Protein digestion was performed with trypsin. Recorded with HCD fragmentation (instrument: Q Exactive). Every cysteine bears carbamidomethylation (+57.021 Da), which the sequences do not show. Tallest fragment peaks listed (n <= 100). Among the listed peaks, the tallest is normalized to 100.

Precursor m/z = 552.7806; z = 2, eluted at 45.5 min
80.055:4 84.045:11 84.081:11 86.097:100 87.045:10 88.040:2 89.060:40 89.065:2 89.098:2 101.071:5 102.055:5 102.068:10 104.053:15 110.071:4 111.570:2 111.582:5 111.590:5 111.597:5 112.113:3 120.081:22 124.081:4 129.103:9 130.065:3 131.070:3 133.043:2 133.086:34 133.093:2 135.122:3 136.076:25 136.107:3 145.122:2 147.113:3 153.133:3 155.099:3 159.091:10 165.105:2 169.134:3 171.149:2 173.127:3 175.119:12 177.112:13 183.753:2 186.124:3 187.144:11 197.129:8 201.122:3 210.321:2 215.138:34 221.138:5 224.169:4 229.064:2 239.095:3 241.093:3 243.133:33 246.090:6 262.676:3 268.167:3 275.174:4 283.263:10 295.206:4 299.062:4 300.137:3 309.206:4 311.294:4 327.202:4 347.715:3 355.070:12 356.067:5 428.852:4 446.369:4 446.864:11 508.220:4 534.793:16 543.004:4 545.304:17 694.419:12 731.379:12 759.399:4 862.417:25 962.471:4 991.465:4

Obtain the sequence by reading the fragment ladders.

Converting the precursor at m/z 552.7806 (2+) to neutral mass gives 1103.547 Da.

The y ladder begins at 19.018 (water plus a proton) and is read from the C-terminus:
y1 153.133: +134.115 = K(+6.02)
y2 224.169: +71.036 = A
y3 295.206: +71.037 = A
y5 545.304: +250.098 = maybe S + Y; order not shown
y6 731.379: +186.075 = W
y7 862.417: +131.038 = M
y8 991.465: +129.048 = E
Going from the last y ion to the whole peptide (MH+): 113.09 = L/I

Reading, N- to C-terminus: LEMW(250.098 Da)AAK[Label:13C(6)] (unresolved stretches are given as masses). Each L may be isoleucine.

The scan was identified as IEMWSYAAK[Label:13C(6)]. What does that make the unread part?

250.098: SY, 250.095 by calculation
Peptide mass: 1103.542 Da (calculated).

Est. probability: 99%
Fragment annotation:
- y1, 153.133
- y2, 224.169
- y3, 295.206
- y5, 545.304
- y6, 731.379
- y7, 862.417
- y8, 991.465
- b2, 243.133
- y1-H2O, 135.122
- y1-NH3, 136.107
- a2, 215.138
- int. WSYA, 508.220
- imm(E-H2O), 84.045
- imm(L/I), 86.097
- imm(E), 102.055
- imm(M), 104.053
- imm(Y), 136.076
- imm(W), 159.091